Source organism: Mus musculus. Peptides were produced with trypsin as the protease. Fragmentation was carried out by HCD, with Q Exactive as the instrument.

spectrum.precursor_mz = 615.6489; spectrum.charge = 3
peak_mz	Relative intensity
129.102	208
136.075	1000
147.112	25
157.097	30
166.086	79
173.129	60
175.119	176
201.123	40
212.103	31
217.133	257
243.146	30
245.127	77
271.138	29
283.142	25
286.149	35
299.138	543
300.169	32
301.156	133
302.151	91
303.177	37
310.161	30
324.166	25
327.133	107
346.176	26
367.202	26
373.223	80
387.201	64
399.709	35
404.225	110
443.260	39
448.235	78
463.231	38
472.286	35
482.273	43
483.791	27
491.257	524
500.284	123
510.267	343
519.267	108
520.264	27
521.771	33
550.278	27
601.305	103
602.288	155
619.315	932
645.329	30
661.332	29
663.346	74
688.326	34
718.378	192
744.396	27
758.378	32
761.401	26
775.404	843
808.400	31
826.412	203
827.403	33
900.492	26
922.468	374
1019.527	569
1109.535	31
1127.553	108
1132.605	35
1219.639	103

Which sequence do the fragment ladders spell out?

With m/z 615.6489 and charge 3+, the precursor has a neutral mass of 1843.925 Da.

Stepping through the y ions from the C-terminus, beginning from water plus a proton (19.018):
y1 175.119: +156.101 = R
y2 303.177: +128.058 = Q
y3 404.225: +101.048 = T
y4 491.257: +87.032 = S
y5 619.315: +128.058 = Q
y6 718.378: +99.063 = V
y7 775.404: +57.026 = G
y8 922.468: +147.064 = F
y9 1019.527: +97.059 = P
y10 1132.605: +113.078 = L/I
y11 1219.639: +87.034 = S
Last y ion to MH+: 625.29 = an unread stretch

The b-ion series, read from the N-terminus, with a start of 1.007 (one proton):
b2 327.133: +326.126 = possibly Y + Y
b 826.412: +499.279 = an unread stretch
b 1127.553: +301.141 = an unread stretch

Across the two ladders, b 327.133 to the complement of y 1219.639: 299.17 = a gap (could be L/I + W, in either order)

Combined: [326.126][299.17]SLPFGVQSTQR. These steps give only the mass of each gap. Mass does not tell L from I, so L stands for either.

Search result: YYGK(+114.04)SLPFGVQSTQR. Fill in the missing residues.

YY weighs 326.127, for the gap of 326.126.
GK(+114.04) weighs 299.159, for the gap of 299.17.
Its calculated mass is 1843.922 Da, and the precursor gives 1843.925.

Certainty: very high
Ion assignments: 136.075 (immonium Y), 619.315 (y5), 775.404 (y7), 1019.527 (y9), 299.138 (a2), 491.257 (y4), 922.468 (y8), 510.267 (y9++), 217.133 (int. PF-CO), 129.102 (int. GV-CO), 826.412 (b6), 718.378 (y6), 175.119 (y1), 602.288 (y5-NH3), 301.156 (y5-H2O++), 500.284 (int. GK(+114.04)SL), 404.225 (y3), 1127.553 (b9), 327.133 (b2), 601.305 (y5-H2O), 1219.639 (y11), 302.151 (int. PFG), 245.127 (int. PF), 387.201 (y3-NH3), 173.129 (int. SL-CO), 201.123 (int. SL), 443.260 (int. K(+114.04)SL), 463.231 (int. YGK(+114.04)), 303.177 (y2), 286.149 (y2-NH3), 1132.605 (y10), 827.403 (b14-NH3++), 758.378 (y7-NH3), 1109.535 (b9-H2O), 808.400 (b6-H2O), 310.161 (y5++), 157.097 (int. GV)